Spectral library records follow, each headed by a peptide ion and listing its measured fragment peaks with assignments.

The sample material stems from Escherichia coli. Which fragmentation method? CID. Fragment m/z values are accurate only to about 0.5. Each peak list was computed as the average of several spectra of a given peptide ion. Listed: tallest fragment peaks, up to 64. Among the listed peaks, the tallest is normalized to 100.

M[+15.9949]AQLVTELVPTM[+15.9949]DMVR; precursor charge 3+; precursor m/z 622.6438
384.70 4
424.10 5
433.10 42 y7^2
433.70 7
447.50 5
451.60 15 b8^2
473.80 5
479.30 10
482.80 4 y8^2
484.20 5
501.30 40 b9^2
501.70 5
505.60 5
520.70 5
521.50 4
549.40 11
555.10 6
558.80 4
571.20 10
581.90 4
587.70 10
595.30 5
596.30 11
597.10 5
597.90 4
602.00 8
604.20 10 y10^2
605.40 13
606.70 9
607.40 10
608.60 4
610.30 100
611.20 5
612.80 6
654.80 5
658.50 9
659.10 5
673.00 24
673.80 8
679.30 5
681.60 4
705.00 5
715.50 7
723.60 35
724.20 18
750.00 11
759.10 15
759.90 6
766.70 6
771.30 5
789.20 11 b7
797.80 4
819.40 4
820.20 7
824.10 10 y14^2
832.60 8
847.20 10 y7-H2O
865.20 98 y7
866.30 15 y7 iso1
889.20 4
902.20 39 b8
903.20 6 b8 iso1
1001.10 15
1002.50 5
Probability: 0.85
Close rivals: M[+15.9949]AQLVTELVPTMDM[+15.9949]VR (prob. 0.15)

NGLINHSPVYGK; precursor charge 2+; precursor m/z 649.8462
204.10 17 y2
285.20 54 b3
305.20 14
367.30 53 y3
381.00 16
490.30 23
499.00 13
507.90 38 y9^2
508.40 27
512.20 15 b5
518.20 16
521.30 14
533.30 13
535.30 19
536.20 21
538.40 14
555.40 17
557.40 30
563.30 56 y5
564.30 46
565.50 13
585.30 25
586.50 20
588.30 16
593.00 47 y11^2
598.60 16
603.40 19
604.30 35
605.30 27
606.00 13
610.00 14
614.30 45
615.30 34
616.20 16
617.40 40
618.40 23
619.50 28
621.30 63
622.40 44
623.60 39
624.40 26
719.40 20 b7-NH3
736.40 34 b7
769.30 15 y7-H2O
787.50 51 y7
788.30 20
798.50 17
883.30 18
884.60 26
901.40 100 y8
902.50 48 y8 iso1
915.50 20 b9-NH3
932.40 48 b9
933.40 20 b9 iso1
997.50 14 y9-NH3
1014.50 68 y9
1015.40 32 y9 iso1
1077.70 13
1078.40 23
1095.40 45 b10
1096.50 28 b10 iso1
1135.50 14 b11-NH3
1152.50 21 b11
1153.30 21
Probability: 0.99